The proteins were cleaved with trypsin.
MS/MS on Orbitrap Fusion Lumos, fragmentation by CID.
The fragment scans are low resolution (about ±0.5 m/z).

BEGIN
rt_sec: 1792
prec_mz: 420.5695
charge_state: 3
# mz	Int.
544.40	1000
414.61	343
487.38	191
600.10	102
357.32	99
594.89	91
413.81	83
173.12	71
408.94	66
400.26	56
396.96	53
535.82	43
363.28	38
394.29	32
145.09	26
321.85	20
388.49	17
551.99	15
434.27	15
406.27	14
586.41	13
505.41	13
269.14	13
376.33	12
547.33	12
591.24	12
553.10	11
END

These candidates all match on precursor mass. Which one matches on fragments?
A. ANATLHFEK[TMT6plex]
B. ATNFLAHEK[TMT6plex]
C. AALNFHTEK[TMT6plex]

(B)
Matched b and y ions by option: 3 for A, 11 for B and 3 for C.

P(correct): 99%
Peak assignments:
a2: 145.09
b2: 173.12
y4++: 357.32
y7+++: 363.28
y8+++: 396.96
y5++: 413.81
p-H2O+++: 414.61
b4: 434.27
y6++ or y2-H2O: 487.38
y7++: 544.40
b5: 547.33
y8++: 594.89